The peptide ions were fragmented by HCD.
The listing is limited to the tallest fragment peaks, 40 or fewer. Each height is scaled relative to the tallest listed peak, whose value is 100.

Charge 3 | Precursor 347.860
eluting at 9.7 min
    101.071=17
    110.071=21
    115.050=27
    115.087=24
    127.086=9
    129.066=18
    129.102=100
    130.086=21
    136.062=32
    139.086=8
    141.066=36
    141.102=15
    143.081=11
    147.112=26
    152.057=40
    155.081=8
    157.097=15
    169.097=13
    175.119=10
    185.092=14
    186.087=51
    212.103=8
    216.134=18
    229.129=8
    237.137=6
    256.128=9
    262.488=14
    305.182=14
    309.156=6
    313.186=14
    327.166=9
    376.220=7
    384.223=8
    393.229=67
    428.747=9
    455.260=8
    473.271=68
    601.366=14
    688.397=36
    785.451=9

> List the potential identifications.
GGAAPSKPASAK - 99%

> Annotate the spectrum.
y1+	147.11
y3+	305.18
y4+	376.22
y5+	473.27
y5++	237.14
y6+	601.37
y7+	688.40
y8+	785.45
y8++	393.23
y9++	428.75
b2+	115.05
b3+	186.09
y1-H2O+	129.10
y1-NH3+	130.09
y5-H2O+	455.26
y8-H2O++	384.22
int GA-CO	101.07
int AA-CO	115.09
int GA	129.07
int AP-CO	141.10
int AA	143.08
int PS-CO	157.10
int AP	169.10
int PS	185.09
int SK	216.13
int APS	256.13
int PSK	313.19
int AAPS	327.17

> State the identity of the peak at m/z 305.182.
Identity of m/z 305.182: y3+ - the last 3 residues (SAK), charge 1+.

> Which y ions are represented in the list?
y1, y3, y4, y5, y6, y7, y8 and y9.